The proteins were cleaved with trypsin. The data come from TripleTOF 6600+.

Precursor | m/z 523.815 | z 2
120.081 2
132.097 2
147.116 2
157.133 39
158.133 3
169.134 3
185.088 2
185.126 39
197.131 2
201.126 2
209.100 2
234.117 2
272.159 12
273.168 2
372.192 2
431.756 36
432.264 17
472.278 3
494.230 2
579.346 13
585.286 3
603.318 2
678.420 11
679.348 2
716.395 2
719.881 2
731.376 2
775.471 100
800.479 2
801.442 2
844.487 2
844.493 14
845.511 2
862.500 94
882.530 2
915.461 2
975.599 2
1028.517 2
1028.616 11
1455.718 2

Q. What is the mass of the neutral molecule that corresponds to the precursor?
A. 1045.615 Da, calculated as (m/z − 1.00728) × 2.

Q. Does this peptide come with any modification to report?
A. Nope.

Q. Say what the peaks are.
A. 579.346 -> y5 | 678.420 -> y6 | 775.471 -> y7 | 862.500 -> y8 | 431.756 -> y8++ | 975.599 -> y9 | 185.126 -> b2 | 272.159 -> b3 | 844.493 -> y8-H2O | 157.133 -> a2 | 120.081 -> immonium F

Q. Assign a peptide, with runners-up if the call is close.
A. ALSPVFATLK (almost certain)